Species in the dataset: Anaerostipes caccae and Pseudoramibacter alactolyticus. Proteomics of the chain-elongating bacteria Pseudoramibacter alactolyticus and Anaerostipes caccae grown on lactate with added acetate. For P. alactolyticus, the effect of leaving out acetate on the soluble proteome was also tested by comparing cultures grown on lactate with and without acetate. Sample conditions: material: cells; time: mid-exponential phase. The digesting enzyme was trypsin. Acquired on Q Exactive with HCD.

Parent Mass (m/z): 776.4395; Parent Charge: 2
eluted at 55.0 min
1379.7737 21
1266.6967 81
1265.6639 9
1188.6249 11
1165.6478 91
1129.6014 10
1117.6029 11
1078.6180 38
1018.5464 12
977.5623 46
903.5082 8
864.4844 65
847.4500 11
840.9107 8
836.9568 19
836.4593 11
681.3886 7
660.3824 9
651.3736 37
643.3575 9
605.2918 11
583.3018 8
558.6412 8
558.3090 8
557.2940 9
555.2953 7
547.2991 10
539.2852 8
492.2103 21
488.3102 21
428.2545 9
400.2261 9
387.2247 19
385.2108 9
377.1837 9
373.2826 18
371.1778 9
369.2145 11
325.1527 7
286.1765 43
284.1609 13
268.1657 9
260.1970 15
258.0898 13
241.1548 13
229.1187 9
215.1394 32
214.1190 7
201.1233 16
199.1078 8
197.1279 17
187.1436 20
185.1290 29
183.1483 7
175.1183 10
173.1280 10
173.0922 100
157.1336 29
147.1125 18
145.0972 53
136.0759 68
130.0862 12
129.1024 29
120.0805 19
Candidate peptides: {"TALTSTINVYDILK": 0.99}
PTMs: none | Molecular formula: C70H118N16O23 | Theoretical neutral mass: 1550.8556 Da | Matched intensity: 77% | Cleavages seen: 11 of 13 | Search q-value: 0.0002
Assigned peaks: 147.1125 -> y1; 260.1970 -> y2; 373.2826 -> y3; 488.3102 -> y4; 651.3736 -> y5; 864.4844 -> y7; 977.5623 -> y8; 1078.6180 -> y9; 1165.6478 -> y10; 1266.6967 -> y11; 1379.7737 -> y12; 173.0922 -> b2; 286.1765 -> b3; 387.2247 -> b4; 129.1024 -> y1-H2O; 130.0862 -> y1-NH3; 847.4500 -> y7-NH3; 681.3886 -> y12-H2O++; 268.1657 -> b3-H2O; 369.2145 -> b4-H2O; 557.2940 -> b6-H2O; 145.0972 -> a2; 157.1336 -> internal AL-CO; 185.1290 -> internal AL; 187.1436 -> internal LT-CO; 197.1279 -> internal LT-H2O; 201.1233 -> internal DI-CO; 214.1190 -> internal NV; 215.1394 -> internal LT; 229.1187 -> internal DI; 377.1837 -> internal NVY; 428.2545 -> internal TINV; 492.2103 -> internal NVYD; 136.0759 -> Y immonium